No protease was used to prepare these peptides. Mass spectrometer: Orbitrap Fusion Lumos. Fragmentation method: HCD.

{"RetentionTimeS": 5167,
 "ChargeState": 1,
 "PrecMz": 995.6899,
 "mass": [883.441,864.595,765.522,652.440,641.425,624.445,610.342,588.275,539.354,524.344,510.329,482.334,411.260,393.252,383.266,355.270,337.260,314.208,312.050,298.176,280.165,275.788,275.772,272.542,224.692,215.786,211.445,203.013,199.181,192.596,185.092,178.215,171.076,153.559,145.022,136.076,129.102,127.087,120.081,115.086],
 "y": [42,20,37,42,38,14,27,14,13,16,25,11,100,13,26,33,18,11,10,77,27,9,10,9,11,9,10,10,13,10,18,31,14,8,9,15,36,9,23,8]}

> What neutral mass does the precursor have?
It comes to 994.683 Da, via (m/z − 1.00728) × 1.

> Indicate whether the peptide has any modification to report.
None to report.

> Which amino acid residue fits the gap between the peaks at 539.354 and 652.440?
Gap of 113.086 observed, consistent with residue mass 113.084 for leucine or isoleucine (L/I).

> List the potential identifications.
KLIPSIIVL, confident

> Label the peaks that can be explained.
[(280.165, "int(IPS-H2O)"), (298.176, "int(IPS)"), (314.208, "int(SII)"), (355.270, "b3"), (411.260, "int(LIPS)"), (510.329, "int(PSIIV)"), (539.354, "b5"), (624.445, "a6"), (641.425, "y6"), (652.440, "b6"), (765.522, "b7"), (864.595, "b8")]

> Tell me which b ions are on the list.
b3, b5, b6, b7 and b8.

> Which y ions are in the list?
y6.

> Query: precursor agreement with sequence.
m/z calculated: 995.6863. Resulting error: +3.6 ppm.